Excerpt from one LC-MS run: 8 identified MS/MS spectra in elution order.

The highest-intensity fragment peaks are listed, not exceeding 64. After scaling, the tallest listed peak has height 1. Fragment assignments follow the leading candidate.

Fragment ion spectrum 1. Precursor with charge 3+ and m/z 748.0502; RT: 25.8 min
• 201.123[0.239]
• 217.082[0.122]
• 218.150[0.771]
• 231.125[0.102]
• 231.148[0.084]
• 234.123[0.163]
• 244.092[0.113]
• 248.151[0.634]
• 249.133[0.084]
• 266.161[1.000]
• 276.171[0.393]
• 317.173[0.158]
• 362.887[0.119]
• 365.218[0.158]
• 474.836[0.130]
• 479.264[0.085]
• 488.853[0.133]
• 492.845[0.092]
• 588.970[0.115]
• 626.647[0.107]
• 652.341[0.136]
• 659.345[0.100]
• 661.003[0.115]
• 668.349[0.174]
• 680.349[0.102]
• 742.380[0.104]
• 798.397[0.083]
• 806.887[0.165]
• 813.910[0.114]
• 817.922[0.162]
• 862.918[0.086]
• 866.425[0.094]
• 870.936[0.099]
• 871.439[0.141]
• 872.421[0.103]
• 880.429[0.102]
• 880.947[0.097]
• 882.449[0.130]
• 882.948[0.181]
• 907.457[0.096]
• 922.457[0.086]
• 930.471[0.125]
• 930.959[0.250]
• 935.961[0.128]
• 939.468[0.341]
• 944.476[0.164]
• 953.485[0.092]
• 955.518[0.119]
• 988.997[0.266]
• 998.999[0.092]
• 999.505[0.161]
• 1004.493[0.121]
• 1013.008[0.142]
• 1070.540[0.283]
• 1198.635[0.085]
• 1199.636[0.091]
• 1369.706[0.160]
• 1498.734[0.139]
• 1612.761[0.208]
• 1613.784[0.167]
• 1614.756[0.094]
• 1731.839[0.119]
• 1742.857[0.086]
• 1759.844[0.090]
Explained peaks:
mz,ion
266.161,b2
218.150,y2
248.151,b2-H2O
276.171,int(FK)
939.468,b16^2
988.997,y17^2
930.959,b16-NH3^2
201.123,y2-NH3
882.948,b15^2 M+1
668.349,b11^2
817.922,b14^2
365.218,y3
1013.008,b17^2
652.341,b6
882.449,b15^2
930.471,b16-H2O^2
217.082,int(SE)
1004.493,b17-NH3^2
244.092,int(EN)
742.380,prec-NH3^3
659.345,b11-H2O^2
880.947,y15^2
907.457,y8
479.264,y4
249.133,b2-NH3
Candidate: HKSEVAHRFKDLGEENFKA, 90%
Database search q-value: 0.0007 | From protein: Albumin (ALB, P02768) | Protein positions: 27-45

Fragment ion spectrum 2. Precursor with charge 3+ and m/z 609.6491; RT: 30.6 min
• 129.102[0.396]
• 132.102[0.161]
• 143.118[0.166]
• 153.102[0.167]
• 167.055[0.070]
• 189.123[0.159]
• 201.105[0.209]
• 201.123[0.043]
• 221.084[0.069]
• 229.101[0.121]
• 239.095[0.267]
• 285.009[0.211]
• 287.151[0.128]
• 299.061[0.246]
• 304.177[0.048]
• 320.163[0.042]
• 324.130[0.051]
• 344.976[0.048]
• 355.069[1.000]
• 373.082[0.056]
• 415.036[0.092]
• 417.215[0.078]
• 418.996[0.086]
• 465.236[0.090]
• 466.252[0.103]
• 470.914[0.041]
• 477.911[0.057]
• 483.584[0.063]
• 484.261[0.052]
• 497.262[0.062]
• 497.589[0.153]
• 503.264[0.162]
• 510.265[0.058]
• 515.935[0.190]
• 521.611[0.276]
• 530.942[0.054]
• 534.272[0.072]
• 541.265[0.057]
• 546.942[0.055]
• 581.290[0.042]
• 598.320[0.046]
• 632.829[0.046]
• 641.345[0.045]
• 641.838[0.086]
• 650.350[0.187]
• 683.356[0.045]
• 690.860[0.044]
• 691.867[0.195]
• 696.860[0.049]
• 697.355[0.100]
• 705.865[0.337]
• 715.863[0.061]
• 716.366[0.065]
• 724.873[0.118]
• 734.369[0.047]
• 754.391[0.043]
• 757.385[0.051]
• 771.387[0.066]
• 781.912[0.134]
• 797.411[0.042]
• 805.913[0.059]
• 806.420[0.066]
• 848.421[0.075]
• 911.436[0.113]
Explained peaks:
mz,ion
705.865,b11^2
132.102,y1
189.123,y2
287.151,b2-NH3
911.436,b7
697.355,b11-NH3^2
641.838,b10^2
417.215,y4
848.421,b14^2
534.272,b8^2
696.860,b11-H2O^2
304.177,b2
598.320,b9^2
632.829,b10-H2O^2
754.391,b12^2
320.163,y3
Candidate: FRYNSKDRKSQPMGL, 99%
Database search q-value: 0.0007 | From protein: Zinc-alpha-2-glycoprotein (AZGP1, P25311) | Protein positions: 59-73

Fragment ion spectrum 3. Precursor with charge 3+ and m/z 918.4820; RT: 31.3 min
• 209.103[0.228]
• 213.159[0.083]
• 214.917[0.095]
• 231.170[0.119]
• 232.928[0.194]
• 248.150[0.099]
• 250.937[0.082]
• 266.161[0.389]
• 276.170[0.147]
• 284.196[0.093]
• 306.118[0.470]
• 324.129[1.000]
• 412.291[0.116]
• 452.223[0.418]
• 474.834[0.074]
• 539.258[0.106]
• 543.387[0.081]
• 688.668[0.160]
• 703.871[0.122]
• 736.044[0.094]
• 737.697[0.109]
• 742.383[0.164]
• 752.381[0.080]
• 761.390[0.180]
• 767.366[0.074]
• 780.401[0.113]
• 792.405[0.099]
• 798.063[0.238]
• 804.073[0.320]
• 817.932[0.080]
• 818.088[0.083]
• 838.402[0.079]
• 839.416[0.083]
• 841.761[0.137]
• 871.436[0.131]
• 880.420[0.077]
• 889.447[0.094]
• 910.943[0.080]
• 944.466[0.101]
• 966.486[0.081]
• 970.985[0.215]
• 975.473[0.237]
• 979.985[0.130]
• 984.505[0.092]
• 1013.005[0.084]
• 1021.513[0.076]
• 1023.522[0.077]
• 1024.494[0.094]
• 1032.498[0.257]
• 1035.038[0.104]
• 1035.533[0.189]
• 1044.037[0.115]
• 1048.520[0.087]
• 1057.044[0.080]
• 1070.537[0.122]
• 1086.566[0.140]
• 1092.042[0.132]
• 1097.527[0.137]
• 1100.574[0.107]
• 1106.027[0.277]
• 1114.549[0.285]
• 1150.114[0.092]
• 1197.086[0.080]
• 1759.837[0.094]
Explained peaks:
mz,ion
324.129,b3
306.118,b3-H2O
452.223,b4
266.161,int(HK)
1114.549,b10-NH3
1106.027,b19^2
1032.498,b18^2
975.473,b9
209.103,int(AH)
761.390,b13^2
276.170,int(FK)
1097.527,b19-NH3^2
703.871,b12^2
231.170,y2
412.291,int(KALV)
539.258,b5
284.196,int(ALV)
213.159,y2-H2O
543.387,y5
966.486,b17-H2O^2
817.932,b14^2
1197.086,b21-NH3^2
910.943,b16^2
752.381,b13-H2O^2
838.402,b8
767.366,b7
Candidate: DAHKSEVAHRFKDLGEENFKALVL, 99%
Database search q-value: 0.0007 | From protein: Albumin (ALB, P02768) | Protein positions: 25-48

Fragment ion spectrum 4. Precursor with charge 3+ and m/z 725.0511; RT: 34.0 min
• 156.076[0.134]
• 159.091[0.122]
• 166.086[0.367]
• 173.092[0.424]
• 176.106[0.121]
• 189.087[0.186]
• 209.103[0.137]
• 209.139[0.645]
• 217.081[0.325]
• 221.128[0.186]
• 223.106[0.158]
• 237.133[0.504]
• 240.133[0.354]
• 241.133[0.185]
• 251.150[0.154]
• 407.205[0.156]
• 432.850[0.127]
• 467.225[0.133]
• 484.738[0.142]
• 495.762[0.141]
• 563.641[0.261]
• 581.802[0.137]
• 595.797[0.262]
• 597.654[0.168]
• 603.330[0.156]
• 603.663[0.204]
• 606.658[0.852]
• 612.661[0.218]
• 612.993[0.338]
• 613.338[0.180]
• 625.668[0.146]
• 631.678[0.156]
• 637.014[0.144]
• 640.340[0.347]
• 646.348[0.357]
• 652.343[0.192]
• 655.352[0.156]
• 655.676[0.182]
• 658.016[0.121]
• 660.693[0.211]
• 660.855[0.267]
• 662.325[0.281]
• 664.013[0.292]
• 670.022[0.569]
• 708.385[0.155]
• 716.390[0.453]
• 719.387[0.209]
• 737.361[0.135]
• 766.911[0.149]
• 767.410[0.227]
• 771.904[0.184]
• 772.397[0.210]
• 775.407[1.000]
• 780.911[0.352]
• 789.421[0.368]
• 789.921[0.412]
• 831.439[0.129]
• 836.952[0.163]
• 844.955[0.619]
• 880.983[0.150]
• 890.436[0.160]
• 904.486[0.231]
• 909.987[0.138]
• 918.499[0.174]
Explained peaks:
mz,ion
844.955,b14^2
716.390,b12^2
166.086,y1
780.911,b13^2
595.797,b10^2
772.397,b13-NH3^2
719.387,prec-NH3^3
652.343,b11^2
771.904,b13-H2O^2
613.338,y5
918.499,b15^2
223.106,a2
407.205,b3
495.762,b8^2
909.987,b15-NH3^2
737.361,b6
467.225,y4-H2O
Candidate: YSRTQTPRAELKEKFTAF, 99%
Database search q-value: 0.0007 | From protein: Prostaglandin-H2 D-isomerase (PTGDS, P41222) | Protein positions: 149-166

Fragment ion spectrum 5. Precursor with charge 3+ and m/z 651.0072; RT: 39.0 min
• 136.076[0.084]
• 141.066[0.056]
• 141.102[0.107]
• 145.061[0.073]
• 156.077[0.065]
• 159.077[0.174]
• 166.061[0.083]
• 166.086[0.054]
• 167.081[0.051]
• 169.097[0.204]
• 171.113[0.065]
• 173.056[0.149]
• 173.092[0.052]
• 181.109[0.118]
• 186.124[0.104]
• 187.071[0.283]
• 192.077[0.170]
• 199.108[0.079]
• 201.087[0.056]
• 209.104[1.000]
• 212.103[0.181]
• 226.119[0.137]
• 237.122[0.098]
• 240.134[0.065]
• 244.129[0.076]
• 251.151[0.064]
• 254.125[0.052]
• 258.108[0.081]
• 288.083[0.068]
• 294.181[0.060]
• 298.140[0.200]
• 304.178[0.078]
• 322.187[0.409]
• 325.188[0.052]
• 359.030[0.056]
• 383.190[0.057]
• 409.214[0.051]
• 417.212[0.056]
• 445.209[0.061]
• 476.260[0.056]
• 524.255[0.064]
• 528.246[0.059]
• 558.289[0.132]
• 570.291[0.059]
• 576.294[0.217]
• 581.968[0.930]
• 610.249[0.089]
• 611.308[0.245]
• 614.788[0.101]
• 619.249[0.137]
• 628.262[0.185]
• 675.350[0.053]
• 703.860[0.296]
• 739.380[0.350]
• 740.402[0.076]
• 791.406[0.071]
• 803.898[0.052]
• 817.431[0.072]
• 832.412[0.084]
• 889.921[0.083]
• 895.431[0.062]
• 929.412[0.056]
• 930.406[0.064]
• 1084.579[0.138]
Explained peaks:
mz,ion
209.104,b2
322.187,b3
298.140,int(PAE)
1084.579,y10
181.109,a2
304.178,b3-H2O
445.209,int(PAEF)
294.181,y2
476.260,int(PAVHA)
417.212,int(FTPA)
166.086,y1
Candidate: AHLPAEFTPAVHASLDKF, 90%
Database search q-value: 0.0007 | From protein: Hemoglobin subunit alpha (HBA1, P69905) | Protein positions: 112-129

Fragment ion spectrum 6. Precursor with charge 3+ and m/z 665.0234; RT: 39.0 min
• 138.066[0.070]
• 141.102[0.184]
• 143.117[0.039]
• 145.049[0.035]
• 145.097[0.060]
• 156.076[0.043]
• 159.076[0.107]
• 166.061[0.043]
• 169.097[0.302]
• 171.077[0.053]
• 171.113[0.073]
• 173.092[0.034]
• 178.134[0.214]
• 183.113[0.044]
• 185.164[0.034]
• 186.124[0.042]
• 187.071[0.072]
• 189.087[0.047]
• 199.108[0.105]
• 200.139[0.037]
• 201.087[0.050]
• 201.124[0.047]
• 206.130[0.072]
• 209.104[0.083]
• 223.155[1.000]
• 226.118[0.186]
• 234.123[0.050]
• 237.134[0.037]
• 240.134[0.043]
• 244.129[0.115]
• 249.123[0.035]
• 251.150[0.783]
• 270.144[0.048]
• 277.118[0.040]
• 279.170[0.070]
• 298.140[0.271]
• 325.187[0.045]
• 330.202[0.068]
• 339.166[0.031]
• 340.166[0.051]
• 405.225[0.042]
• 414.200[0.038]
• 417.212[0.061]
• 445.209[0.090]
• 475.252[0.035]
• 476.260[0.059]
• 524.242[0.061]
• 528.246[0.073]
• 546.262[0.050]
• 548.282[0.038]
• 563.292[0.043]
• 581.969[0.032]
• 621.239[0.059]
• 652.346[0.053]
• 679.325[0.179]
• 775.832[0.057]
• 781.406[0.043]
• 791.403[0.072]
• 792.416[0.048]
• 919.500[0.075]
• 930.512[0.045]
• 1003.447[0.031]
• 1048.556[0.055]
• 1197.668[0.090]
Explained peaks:
mz,ion
223.155,a2
251.150,b2
298.140,int(PAE)
1197.668,y11
445.209,int(PAEF)
919.500,y17-H2O^2
279.170,y2
417.212,int(FTPA)
476.260,int(PAVHA)
270.144,int(TPA)
930.512,y8
563.292,int(PAVHAS)
405.225,int(PAVH)
548.282,b5
Candidate: HLPAEFTPAVHASLDKFL, 90%
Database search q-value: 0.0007 | From protein: Hemoglobin subunit alpha (HBA1, P69905) | Protein positions: 113-130

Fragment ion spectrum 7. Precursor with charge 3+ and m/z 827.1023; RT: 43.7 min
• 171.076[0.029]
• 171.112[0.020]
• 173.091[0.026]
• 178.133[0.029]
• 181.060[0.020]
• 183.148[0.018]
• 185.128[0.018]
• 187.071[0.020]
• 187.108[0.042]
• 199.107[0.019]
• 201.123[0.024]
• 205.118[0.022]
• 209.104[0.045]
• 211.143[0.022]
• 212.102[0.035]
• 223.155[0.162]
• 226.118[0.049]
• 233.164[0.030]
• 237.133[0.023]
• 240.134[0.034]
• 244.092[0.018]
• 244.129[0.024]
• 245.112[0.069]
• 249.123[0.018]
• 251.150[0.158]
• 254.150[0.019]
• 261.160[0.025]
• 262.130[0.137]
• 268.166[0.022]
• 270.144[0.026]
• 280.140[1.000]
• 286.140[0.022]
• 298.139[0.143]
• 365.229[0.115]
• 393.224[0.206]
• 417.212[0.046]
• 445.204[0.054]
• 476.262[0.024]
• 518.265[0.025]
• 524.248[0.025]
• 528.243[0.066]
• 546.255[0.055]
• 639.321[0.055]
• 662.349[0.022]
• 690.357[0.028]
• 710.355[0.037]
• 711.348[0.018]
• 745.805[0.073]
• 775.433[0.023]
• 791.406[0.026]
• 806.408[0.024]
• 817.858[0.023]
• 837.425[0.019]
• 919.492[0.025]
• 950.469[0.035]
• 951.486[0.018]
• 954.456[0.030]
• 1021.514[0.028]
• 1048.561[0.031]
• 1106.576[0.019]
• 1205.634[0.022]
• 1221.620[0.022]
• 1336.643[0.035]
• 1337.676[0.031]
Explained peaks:
mz,ion
280.140,b3
393.224,b4
223.155,int(HL-CO)
251.150,int(HL)
298.139,int(PAE)
262.130,b3-H2O
365.229,a4
546.255,int(PAEFT)
445.204,int(PAEF)
417.212,int(FTPA)
209.104,int(AH)
187.108,y2-H2O
1048.561,y10-H2O
233.164,int(FL-CO)
690.357,b7
270.144,int(TPA)
261.160,int(FL)
518.265,b10^2
244.129,int(DK)
476.262,int(PAVHA)
201.123,int(SL)
237.133,int(VH)
205.118,y2
211.143,int(LP)
268.166,int(PAV)
1205.634,b12
171.112,int(AV)
837.425,b8
199.107,int(TP)
249.123,int(FT)
951.486,y18-NH3^2
185.128,int(LA)
183.148,int(LP-CO)
Candidate: AAHLPAEFTPAVHASLDKFLASVS, 90%
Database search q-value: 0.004 | From protein: Hemoglobin subunit alpha (HBA1, P69905) | Protein positions: 111-134

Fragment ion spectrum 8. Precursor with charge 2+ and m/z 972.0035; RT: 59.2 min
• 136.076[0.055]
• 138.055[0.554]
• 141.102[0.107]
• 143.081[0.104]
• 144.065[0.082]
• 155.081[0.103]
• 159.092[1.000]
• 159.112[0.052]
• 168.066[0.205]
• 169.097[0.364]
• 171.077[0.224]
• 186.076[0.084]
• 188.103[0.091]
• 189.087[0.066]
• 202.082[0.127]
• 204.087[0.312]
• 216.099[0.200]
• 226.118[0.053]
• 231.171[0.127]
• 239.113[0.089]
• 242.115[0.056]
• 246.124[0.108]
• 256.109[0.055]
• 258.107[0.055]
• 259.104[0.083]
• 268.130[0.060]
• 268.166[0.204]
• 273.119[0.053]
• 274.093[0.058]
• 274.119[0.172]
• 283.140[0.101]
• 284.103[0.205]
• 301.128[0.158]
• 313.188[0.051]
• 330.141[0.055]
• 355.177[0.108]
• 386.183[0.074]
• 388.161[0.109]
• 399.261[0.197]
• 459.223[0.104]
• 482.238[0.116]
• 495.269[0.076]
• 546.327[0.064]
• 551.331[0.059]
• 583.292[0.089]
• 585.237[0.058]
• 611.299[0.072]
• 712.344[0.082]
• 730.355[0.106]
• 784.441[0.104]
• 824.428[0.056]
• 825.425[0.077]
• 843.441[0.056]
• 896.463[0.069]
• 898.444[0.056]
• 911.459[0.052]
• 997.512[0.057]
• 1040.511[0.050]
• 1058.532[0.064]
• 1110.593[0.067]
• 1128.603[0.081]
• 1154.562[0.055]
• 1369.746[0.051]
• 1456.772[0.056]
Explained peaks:
mz,ion
159.092,immonium W
169.097,b2-H2O
268.166,int(PAV)
216.099,int(SGA)
399.261,y4
231.171,y2
388.161,int(SWN)
355.177,b3-H2O
784.441,y7
259.104,int(NSG)
1128.603,y11
386.183,int(HTF)
1110.593,y11-H2O
546.327,y5
898.444,b9-H2O
1456.772,y15
330.141,int(NSGA)
159.112,a2
1369.746,y14
Candidate: VSWNSGALTSGVHTFPAVL, 90%
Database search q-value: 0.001

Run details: Organism of origin: Homo sapiens. Conditions of this sample: material: urine; method: CE-MS/MS, Orbitrap Velos, positive mode, HCD. Peptides analyzed as is, no protease digest.